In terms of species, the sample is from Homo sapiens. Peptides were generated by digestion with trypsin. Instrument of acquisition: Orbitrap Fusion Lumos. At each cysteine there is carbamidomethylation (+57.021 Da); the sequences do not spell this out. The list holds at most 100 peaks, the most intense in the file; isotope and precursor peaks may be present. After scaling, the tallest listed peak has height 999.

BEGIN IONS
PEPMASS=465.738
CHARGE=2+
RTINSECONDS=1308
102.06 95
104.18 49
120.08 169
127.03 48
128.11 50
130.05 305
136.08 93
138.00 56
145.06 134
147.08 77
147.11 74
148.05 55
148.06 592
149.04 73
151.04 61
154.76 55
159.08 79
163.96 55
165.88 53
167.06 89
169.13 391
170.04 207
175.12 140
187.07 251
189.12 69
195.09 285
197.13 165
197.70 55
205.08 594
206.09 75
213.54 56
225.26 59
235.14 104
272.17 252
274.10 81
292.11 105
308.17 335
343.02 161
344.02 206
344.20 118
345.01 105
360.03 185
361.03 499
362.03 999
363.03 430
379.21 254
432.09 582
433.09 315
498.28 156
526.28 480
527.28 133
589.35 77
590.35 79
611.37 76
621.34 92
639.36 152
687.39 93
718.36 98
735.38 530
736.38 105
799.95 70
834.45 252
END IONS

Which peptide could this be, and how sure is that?
GHLAFLSGQ[Deamidated]
ID confidence: 99%

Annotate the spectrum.
Imm-F 120.08, y1-H2O 130.05, y1 148.06, y2-H2O 187.07, b2 195.09, y2 205.08, y2 iso1 206.09, y3-H2O 274.10, y3 292.11, b3 308.17, b4 379.21, a5 498.28, b5 526.28, b5 iso1 527.28, a6 611.37, b6 639.36

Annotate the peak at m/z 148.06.
The signal at m/z 148.06 is annotated y1: the last residue (Q), charge 1+.

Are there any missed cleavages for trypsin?
It has none.